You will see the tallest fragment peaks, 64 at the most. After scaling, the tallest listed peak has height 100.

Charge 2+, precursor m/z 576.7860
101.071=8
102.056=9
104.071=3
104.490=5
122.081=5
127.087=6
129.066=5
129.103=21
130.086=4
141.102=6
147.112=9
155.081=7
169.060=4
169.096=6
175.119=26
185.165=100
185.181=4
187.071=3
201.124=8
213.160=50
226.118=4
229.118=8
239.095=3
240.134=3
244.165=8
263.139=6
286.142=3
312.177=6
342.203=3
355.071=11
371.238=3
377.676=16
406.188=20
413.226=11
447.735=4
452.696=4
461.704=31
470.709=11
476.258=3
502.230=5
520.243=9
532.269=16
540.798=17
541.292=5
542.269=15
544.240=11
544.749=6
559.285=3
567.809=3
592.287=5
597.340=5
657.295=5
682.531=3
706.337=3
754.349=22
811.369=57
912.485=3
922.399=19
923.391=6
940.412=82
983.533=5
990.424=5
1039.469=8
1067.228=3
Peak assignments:
* 175.119 = y1 +R
* 312.177 = y2 +H
* 413.226 = y3 +T
* 542.269 = y4 +E
* 657.295 = y5 +D
* 754.349 = y6 +P
* 377.676 = y6++
* 811.369 = y7 +G
* 406.188 = y7++
* 940.412 = y8 +E
* 470.709 = y8++
* 520.243 = y9++ +V
* 213.160 = b2 +IV
* 342.203 = b3 +E
* 922.399 = y8-H2O
* 923.391 = y8-NH3
* 461.704 = y8-H2O++
* 185.165 = a2
* 127.087 = internal GP-CO
* 155.081 = internal GP
* 169.060 = internal EG-H2O
* 187.071 = internal EG
* 201.124 = internal VE-CO
* 229.118 = internal VE
* 286.142 = internal VEG
* 102.056 = imm(E)
Candidates:
  IVEGPDETHR (prob. 0.99)
Modifications: none; Chemical formula: C48H77N15O18; Calculated monoisotopic mass: 1151.5571 Da; Precursor error: +0.3 ppm; Stretches of unproven order: none

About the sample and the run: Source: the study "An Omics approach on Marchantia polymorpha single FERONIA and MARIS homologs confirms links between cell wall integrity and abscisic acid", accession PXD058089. The sample is from Marchantia polymorpha. The sample: run type: fraction series; material: thallus with rhizoids; pooled conditions: Tak-1, Tak-2, Mpfer-1, Mpmri-1; extract: strong cation exchange fractionation; fraction: SCX fraction 6. Cleavage enzyme: trypsin. Spectra from Q Exactive Plus, fragmentation method HCD.